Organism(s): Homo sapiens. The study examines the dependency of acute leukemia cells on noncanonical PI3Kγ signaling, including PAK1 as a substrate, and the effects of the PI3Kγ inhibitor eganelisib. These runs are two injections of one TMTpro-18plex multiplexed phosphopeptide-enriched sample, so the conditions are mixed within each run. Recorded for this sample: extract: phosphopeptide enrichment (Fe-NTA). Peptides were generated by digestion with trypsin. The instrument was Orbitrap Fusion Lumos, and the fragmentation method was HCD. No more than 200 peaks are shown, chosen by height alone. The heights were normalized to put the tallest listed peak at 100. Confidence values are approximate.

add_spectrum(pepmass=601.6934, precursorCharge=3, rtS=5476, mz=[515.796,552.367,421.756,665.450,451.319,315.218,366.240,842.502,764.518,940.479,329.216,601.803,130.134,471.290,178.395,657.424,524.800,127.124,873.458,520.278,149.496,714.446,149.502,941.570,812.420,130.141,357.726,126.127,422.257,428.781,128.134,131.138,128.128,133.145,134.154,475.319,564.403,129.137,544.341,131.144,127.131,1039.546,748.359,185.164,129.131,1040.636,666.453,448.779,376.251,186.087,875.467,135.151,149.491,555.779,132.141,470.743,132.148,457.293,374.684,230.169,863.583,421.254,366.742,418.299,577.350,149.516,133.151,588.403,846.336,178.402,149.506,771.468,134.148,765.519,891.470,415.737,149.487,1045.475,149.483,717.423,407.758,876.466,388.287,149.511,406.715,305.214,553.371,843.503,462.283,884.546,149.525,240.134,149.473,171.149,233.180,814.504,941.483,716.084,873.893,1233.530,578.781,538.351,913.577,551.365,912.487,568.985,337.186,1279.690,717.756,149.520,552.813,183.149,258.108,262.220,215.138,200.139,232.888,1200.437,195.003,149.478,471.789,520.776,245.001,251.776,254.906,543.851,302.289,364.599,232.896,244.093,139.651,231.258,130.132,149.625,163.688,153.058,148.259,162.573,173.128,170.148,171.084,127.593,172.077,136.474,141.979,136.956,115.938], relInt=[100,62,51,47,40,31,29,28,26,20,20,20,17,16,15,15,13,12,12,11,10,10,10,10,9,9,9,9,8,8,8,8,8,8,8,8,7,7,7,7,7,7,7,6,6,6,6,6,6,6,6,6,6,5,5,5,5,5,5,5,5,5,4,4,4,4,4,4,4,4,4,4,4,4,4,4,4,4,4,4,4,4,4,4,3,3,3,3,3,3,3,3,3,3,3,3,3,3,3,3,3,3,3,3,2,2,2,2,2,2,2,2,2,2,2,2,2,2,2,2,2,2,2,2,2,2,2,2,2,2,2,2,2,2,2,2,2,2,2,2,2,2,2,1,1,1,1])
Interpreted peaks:
  451.319 y1 +K[+304.2071]
  552.367 y2 +T
  665.450 y3 +I
  764.518 y4 +V
  863.583 y5 +V
  376.251 b1 +[+304.2071]-A
  475.319 b2 +V
  812.420 b5 +S[+79.9663]LG
  940.479 b6 +Q
  1039.546 b7 +V
  544.341 b3-H3PO4
  657.424 b4-H3PO4
  714.446 b5-H3PO4
  842.502 b6-H3PO4
  941.570 b7-H3PO4
  1040.636 b8-H3PO4
  912.487 a6
  305.214 tag ion
  126.127 reporter
  127.124 reporter
  127.131 reporter
  128.128 reporter
  128.134 reporter
  129.131 reporter
  129.137 reporter
  130.132 reporter
  130.134 reporter
  130.141 reporter
  131.138 reporter
  131.144 reporter
  132.141 reporter
  132.148 reporter
  133.145 reporter
  133.151 reporter
  134.148 reporter
  134.154 reporter
  135.151 reporter
  553.371 y2 13C
  666.453 y3 13C
  765.519 y4 13C
  843.503 b6-H3PO4 13C
  941.483 b6 13C
Possible identities:
- [+304.2071]-AVS[+79.9663]LGQVVITK[+304.2071] (0.99)
Chemical formula: C66[13C]14H142N15[15N]4O24P
Mass error: +1.1 ppm
Intensity explained: 42%
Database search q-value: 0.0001
From protein: Lysine-specific demethylase 4B (KDM4B, O94953)
Residues: 918-928
Neutral mass: 1802.058 Da
Residues the ladder does not order: S3-G5